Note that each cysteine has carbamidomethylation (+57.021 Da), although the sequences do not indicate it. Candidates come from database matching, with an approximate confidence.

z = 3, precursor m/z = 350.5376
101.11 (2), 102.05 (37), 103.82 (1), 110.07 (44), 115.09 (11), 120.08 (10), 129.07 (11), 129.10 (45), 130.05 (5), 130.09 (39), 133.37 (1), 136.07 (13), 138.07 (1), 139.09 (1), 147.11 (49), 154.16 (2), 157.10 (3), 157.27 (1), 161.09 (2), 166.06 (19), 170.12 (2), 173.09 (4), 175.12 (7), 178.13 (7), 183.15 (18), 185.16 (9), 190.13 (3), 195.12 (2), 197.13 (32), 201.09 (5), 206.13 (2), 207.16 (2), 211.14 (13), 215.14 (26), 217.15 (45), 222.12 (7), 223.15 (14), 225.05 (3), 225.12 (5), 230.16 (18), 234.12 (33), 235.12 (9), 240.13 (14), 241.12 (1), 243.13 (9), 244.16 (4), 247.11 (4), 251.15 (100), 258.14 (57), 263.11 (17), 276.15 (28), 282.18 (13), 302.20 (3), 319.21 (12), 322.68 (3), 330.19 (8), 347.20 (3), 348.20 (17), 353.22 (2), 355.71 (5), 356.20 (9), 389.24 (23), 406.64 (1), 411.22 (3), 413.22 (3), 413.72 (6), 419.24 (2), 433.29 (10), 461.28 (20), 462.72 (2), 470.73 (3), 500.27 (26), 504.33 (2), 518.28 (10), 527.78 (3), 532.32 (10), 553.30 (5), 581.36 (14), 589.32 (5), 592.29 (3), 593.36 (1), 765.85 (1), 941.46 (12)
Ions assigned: y1 +K at 147.11; y2 +E at 276.15; y3 +L at 389.24; y3++ at 195.12; y4 +E at 518.28; y5 +A at 589.32; b2 +LH at 251.15; b3 +P at 348.20; b4 +L at 461.28; b5 +A at 532.32; y1-H2O at 129.10; y1-NH3 at 130.09; y2-H2O at 258.14; y4-H2O at 500.27; b3-H2O at 330.19; a2 at 223.15; a4 at 433.29; a5 at 504.33; int. AE-CO at 173.09; int. PL-CO at 183.15; int. AE at 201.09; int. PL at 211.14; int. EL-CO at 215.14; int. EL-H2O at 225.12; int. HP at 235.12; int. EL at 243.13; int. PLA at 282.18; int. PLAE at 411.22; int. HPLA at 419.24; immonium K at 101.11; immonium E at 102.05; immonium H at 110.07
Matches:
1. LHPLAELEK, probability 0.99
Modified residues: none
Elemental formula: C48H80N12O14
Monoisotopic mass: 1048.5917 Da
Bond coverage: 7 of 8
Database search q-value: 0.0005
Protein: Protein transporter (DASC09_045680, A0AAV5QSX2)
Residues the ladder does not order: L1-H2

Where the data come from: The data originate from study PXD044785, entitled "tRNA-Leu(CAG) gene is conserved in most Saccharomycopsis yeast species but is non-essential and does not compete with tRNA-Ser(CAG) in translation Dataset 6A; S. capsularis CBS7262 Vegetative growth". This sample is of Saccharomycopsis capsularis origin. Recorded for this sample: strain: CBS7262; material: cells; time: vegetative growth, 3 days; medium: YPD agar. The peptides come from proteins digested with trypsin. Acquisition instrument: Q Exactive. Note that fragments of known charge are reported as if singly charged.